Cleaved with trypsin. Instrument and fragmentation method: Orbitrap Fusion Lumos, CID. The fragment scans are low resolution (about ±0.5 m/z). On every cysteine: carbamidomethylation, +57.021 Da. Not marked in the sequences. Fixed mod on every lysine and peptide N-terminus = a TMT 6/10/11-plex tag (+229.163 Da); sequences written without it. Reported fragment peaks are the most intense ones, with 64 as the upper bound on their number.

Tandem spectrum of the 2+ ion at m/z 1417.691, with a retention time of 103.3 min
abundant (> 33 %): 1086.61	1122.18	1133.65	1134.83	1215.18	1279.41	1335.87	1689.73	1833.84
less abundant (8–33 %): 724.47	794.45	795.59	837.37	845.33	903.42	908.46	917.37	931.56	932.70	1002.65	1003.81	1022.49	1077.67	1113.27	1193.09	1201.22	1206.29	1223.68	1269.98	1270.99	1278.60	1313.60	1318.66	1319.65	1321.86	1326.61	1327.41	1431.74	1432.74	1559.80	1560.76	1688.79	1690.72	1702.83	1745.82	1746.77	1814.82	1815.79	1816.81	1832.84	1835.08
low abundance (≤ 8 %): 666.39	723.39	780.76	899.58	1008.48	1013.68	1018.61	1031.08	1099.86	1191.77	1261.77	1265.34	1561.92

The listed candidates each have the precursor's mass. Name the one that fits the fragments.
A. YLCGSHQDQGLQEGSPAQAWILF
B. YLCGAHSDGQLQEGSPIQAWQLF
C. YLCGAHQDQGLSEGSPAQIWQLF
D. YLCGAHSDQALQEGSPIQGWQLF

Best fit: B

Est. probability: 99%
Fragment annotation: 666.39 is b3 | 723.39 is b4 | 794.45 is b5 | 795.59 is b5 isotope | 903.42 is a6 | 931.56 is b6 | 932.70 is b6 isotope | 1002.65 is y8 | 1018.61 is b7 | 1133.65 is b8 | 1134.83 is b8 isotope | 1318.66 is b10 | 1319.65 is b10 isotope | 1431.74 is b11 | 1432.74 is b11 isotope | 1559.80 is b12 | 1560.76 is b12 isotope | 1688.79 is b13 | 1689.73 is b13 isotope | 1745.82 is b14 | 1814.82 is b15-H2O | 1815.79 is b15-NH3 | 1816.81 is b15-NH3 isotope | 1832.84 is b15